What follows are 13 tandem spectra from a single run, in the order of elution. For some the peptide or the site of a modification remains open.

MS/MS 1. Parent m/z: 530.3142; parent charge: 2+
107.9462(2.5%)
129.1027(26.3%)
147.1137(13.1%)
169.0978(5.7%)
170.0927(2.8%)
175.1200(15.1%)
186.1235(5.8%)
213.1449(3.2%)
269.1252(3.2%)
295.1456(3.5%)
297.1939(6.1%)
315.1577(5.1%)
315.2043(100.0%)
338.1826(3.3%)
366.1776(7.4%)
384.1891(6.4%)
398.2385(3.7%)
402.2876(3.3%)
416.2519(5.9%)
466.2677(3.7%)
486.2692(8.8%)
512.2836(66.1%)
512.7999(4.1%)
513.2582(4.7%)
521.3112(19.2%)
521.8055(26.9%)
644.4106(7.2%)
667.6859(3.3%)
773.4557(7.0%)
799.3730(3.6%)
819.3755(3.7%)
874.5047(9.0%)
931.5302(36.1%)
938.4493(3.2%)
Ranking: {"KGTEIEKVR": "98%"}
Calculated monoisotopic mass: 1058.6084 Da
Peak assignments: {"y1": 175.1200, "y3": 402.2876, "y5": 644.4106, "y6": 773.4557, "y7": 874.5047, "y8": 931.5302, "y8^2+": 466.2677, "b2": 186.1235, "b2-NH3": 169.0978, "b5-NH3": 512.2836, "p-H2O^2+": 521.3112, "p-NH3^2+": 521.8055}

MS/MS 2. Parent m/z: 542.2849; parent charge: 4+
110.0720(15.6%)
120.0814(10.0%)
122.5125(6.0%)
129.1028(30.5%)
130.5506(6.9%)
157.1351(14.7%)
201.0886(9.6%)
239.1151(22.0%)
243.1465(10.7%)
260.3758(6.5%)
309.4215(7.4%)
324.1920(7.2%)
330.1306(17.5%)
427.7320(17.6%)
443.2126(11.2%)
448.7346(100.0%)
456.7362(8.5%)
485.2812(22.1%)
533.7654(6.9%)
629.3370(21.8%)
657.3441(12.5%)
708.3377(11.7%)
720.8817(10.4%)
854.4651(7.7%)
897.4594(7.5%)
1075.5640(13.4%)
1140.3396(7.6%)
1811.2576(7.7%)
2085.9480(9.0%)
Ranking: {"AEPAQTGAAVQQPGHPPRPEK": "60%"}
Peak assignments: {"y13^2+": 720.8817, "b2": 201.0886, "b18^2+": 897.4594, "y1-H2O": 129.1028, "b8-H2O": 708.3377, "imm(H)": 110.0720}

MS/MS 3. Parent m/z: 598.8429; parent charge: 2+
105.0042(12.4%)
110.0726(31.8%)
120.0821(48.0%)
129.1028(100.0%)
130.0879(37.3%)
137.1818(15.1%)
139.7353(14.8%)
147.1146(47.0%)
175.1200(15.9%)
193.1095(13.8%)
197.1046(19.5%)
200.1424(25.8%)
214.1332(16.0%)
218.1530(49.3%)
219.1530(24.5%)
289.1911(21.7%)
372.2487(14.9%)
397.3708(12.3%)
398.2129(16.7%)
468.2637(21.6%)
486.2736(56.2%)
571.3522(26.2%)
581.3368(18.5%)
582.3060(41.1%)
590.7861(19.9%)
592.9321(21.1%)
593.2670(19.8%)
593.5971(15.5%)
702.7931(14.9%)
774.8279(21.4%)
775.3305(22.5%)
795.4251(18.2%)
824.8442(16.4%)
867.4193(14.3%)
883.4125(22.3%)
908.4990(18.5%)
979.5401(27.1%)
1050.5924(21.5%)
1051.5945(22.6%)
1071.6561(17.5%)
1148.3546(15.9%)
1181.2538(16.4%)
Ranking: {"GRPGGPTATLAAK": "85%"}
Calculated monoisotopic mass: 1195.6673 Da
Peak assignments: {"y1": 147.1146, "y2": 218.1530, "y3": 289.1911, "b2": 214.1332, "b9": 795.4251, "b9^2+": 398.2129, "b10": 908.4990, "b11": 979.5401, "b12": 1050.5924, "y1-H2O": 129.1028, "y1-NH3": 130.0879, "y2-H2O": 200.1424, "b2-NH3": 197.1046, "b12 isotope": 1051.5945}

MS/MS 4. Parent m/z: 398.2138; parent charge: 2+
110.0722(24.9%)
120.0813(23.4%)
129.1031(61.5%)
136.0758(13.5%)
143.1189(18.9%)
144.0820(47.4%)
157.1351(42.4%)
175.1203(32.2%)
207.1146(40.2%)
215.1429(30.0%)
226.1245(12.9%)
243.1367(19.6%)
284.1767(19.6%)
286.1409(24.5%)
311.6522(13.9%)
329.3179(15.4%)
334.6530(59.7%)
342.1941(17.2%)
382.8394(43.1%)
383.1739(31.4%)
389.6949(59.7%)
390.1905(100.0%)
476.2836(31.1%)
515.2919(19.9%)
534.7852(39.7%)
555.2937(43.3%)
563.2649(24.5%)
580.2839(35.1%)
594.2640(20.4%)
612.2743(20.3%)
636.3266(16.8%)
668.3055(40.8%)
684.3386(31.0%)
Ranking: unidentified

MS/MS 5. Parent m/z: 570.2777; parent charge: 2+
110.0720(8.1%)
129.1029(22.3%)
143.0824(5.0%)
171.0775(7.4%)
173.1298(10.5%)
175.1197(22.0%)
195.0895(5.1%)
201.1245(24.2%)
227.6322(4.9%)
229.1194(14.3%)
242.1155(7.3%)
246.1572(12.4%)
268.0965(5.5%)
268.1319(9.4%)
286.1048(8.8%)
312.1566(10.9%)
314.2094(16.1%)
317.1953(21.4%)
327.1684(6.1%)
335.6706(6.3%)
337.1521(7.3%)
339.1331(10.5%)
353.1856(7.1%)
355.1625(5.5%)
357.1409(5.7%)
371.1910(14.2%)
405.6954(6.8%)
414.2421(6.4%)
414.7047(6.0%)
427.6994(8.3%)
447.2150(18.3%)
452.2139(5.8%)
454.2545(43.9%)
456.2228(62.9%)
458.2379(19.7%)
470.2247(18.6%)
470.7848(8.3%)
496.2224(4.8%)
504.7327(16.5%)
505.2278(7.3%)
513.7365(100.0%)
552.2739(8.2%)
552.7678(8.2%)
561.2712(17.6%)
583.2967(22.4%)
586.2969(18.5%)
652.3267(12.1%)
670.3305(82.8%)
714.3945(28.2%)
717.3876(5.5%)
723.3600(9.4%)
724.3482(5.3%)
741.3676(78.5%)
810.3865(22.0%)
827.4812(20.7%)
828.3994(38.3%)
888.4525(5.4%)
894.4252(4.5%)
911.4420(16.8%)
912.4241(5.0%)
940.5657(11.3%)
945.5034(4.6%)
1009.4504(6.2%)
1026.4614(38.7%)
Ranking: no confident match

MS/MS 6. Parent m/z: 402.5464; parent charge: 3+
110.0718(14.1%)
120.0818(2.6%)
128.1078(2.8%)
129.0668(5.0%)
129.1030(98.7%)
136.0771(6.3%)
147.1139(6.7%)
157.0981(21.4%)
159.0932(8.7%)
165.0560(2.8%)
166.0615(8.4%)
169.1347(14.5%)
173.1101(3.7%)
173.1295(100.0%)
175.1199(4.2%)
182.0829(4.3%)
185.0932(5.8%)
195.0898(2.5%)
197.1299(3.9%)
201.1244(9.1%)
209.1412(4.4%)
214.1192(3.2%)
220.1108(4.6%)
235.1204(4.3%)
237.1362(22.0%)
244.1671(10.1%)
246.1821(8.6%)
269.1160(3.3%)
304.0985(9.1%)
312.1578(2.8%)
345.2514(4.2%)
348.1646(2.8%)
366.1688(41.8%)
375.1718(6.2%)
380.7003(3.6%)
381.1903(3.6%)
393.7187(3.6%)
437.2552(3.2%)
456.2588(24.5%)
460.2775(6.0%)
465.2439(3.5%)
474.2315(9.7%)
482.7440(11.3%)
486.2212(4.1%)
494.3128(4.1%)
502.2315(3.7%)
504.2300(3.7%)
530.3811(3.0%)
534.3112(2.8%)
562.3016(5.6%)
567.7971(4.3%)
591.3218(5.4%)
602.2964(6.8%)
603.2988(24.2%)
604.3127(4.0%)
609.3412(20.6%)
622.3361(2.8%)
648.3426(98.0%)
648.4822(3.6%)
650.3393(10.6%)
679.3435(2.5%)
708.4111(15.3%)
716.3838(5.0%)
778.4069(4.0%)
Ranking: {"AGLWQGHPPSR": "90%"}
Calculated monoisotopic mass: 1204.6101 Da
Peak assignments: {"y1": 175.1199, "y4": 456.2588, "y6": 650.3393, "y7": 778.4069, "y8^2+": 482.7440, "y10^2+": 567.7971, "b2": 129.0668, "y7-H2O^2+": 380.7003, "y7-NH3^2+": 381.1903, "y8-NH3^2+": 474.2315, "imm(H)": 110.0718, "imm(W)": 159.0932}

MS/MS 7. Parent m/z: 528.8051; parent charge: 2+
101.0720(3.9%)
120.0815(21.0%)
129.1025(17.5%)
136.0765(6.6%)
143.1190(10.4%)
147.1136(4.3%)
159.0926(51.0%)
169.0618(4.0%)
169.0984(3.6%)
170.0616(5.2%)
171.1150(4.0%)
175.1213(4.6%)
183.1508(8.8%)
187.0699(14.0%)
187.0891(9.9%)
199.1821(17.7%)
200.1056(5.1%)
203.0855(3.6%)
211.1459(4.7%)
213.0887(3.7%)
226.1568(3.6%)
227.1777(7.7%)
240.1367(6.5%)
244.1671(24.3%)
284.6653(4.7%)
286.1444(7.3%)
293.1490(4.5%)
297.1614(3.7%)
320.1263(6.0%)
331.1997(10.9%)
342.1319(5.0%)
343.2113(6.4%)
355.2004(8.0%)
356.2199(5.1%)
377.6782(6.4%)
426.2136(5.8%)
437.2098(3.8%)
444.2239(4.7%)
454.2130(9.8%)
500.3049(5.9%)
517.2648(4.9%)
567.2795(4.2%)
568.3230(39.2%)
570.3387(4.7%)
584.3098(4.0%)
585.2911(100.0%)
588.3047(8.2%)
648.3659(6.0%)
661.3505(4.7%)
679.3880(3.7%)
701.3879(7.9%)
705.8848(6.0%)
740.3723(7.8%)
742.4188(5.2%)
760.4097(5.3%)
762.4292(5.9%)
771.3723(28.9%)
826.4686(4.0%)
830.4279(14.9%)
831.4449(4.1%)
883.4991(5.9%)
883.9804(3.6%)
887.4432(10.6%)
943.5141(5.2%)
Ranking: {"LLELAGEPSK": "75%", "LLELAGESPK": "15%"}
The peaks leave doubt about the order of one residue pair.
Peak assignments (top candidate): {"y1": 147.1136, "y3": 331.1997, "y5": 517.2648, "y6": 588.3047, "y7": 701.3879, "y8": 830.4279, "y9": 943.5141, "b2": 227.1777, "b3": 356.2199, "y1-H2O": 129.1025, "y6-NH3^2+": 286.1444, "a2": 199.1821}
Probably mixed in: GLFGDPQPAR (2+), giving b2 171.1150, y1 175.1213, y3 343.2113, y5 568.3230, y7 740.3723, y8 887.4432

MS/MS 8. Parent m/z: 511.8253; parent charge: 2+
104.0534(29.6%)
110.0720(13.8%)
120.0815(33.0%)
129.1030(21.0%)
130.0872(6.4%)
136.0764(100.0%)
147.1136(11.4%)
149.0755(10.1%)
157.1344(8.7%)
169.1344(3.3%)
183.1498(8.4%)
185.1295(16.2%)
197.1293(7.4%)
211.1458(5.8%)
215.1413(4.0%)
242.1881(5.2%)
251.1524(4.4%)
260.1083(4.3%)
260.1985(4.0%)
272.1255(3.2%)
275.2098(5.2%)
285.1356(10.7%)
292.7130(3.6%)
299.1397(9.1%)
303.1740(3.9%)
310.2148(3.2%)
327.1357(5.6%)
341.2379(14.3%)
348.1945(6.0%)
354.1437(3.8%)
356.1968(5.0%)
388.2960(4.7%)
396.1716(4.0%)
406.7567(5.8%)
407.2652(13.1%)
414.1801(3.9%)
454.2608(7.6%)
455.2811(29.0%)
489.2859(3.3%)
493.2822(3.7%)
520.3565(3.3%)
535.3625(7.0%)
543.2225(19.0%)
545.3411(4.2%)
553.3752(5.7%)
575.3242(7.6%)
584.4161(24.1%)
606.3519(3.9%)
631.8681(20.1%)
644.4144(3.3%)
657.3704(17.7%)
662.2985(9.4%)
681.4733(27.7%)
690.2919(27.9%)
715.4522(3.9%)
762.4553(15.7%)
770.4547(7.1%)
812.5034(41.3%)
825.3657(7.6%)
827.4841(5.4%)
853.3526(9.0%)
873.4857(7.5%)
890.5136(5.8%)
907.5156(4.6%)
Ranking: {"LPPAVGLTVR": "90%"}
Calculated monoisotopic mass: 1021.6284 Da
Peak assignments: {"y5": 545.3411, "y6": 644.4144, "y7": 715.4522, "y8": 812.5034, "y8^2+": 406.7567, "y9^2+": 455.2811, "b2": 211.1458, "a2": 183.1498}
Probably mixed in: HFEEFYPPVIKK (3+), giving y1 147.1136, y2 275.2098, b2 285.1356, y3 388.2960, b3 414.1801, b4 543.2225, y5 584.4161, y6 681.4733, b5 690.2919, b6 853.3526

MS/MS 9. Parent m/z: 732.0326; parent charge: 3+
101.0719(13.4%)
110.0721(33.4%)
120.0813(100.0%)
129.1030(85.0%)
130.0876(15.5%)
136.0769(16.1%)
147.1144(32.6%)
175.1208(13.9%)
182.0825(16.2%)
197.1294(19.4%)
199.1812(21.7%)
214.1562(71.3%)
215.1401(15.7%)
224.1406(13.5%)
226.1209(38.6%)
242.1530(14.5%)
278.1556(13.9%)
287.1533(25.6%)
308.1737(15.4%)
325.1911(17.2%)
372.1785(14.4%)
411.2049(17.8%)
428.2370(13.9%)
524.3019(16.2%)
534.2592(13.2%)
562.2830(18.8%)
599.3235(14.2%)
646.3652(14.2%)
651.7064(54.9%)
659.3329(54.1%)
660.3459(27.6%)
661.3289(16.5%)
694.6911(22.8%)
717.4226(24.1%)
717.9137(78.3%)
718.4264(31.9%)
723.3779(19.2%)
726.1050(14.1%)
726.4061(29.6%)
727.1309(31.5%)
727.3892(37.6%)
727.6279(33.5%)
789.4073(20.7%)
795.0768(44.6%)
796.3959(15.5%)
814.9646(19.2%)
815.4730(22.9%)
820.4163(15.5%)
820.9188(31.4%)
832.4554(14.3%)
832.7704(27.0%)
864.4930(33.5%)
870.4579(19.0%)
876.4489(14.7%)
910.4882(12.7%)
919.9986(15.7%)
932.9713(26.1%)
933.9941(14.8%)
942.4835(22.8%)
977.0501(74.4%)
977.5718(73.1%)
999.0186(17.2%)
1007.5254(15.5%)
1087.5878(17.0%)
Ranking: unassigned

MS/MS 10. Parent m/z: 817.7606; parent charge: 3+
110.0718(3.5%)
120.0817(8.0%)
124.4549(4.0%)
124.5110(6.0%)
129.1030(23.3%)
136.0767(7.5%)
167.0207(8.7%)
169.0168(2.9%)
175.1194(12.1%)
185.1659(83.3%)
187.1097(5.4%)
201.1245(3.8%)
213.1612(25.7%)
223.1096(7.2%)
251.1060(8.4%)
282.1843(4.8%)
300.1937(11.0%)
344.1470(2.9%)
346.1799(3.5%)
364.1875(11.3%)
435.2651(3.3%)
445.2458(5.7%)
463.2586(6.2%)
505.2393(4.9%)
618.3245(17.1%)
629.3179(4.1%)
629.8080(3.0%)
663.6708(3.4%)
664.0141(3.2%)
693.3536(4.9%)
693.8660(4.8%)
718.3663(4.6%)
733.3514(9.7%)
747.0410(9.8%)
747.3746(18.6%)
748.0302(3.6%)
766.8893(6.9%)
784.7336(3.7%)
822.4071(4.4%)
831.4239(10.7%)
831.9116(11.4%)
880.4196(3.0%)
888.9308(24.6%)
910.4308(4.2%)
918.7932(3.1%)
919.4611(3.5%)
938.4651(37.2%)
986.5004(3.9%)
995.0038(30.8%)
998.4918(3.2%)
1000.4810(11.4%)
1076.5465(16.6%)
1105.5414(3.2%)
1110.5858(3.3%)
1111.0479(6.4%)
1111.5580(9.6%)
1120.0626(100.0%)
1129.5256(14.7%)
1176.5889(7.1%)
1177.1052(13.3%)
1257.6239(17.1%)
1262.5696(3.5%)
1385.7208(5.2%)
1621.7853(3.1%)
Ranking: unassigned

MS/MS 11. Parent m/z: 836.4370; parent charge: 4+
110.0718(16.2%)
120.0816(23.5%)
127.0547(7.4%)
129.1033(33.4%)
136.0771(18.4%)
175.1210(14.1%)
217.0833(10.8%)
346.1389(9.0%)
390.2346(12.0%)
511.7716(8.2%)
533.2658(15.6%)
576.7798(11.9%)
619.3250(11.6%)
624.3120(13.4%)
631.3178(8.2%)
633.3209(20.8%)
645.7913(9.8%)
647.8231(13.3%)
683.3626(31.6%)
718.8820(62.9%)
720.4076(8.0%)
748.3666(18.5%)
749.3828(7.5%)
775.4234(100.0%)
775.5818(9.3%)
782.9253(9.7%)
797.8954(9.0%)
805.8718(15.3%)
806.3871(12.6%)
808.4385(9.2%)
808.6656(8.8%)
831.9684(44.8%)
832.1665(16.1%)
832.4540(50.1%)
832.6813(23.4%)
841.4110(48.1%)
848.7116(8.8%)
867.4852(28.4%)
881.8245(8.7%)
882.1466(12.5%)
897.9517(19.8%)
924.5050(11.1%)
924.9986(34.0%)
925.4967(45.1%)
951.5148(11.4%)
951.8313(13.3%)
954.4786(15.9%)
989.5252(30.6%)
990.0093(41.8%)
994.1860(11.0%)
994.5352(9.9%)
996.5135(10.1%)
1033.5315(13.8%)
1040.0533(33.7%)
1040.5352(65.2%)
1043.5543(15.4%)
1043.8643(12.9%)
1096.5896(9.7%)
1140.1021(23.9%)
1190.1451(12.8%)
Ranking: unknown

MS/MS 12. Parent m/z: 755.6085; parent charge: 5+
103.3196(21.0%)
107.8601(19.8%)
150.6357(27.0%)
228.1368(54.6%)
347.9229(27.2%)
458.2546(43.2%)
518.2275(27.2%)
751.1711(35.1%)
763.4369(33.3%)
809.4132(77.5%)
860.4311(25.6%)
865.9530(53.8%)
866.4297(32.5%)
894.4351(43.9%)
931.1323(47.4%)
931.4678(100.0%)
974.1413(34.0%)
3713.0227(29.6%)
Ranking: not identified

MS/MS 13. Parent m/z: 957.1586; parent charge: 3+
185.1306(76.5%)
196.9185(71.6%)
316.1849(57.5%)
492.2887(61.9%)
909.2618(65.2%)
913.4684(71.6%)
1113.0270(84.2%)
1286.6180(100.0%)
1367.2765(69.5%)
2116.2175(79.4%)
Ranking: {"LALGGSFAVTQLFFDNDRYFDFVAR": "60%"}
Peak assignments: {"y4": 492.2887, "y22^2+": 1286.6180, "b2": 185.1306}

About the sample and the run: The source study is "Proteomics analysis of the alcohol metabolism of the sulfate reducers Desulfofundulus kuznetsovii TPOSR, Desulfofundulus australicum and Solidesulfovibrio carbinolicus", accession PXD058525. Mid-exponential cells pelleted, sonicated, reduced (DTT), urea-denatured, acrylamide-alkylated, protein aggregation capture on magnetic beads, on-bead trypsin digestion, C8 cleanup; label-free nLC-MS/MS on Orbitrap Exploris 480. Recorded for this sample: material: cells; genotype: wild type; treatment: electron donor: ethanol; dose: 20 mM; medium: sulfate basal medium with cobalt and vitamin B12; time: mid-exponential phase. Enzymatic digestion was performed using trypsin. Recorded with HCD fragmentation (instrument: Orbitrap Exploris 480).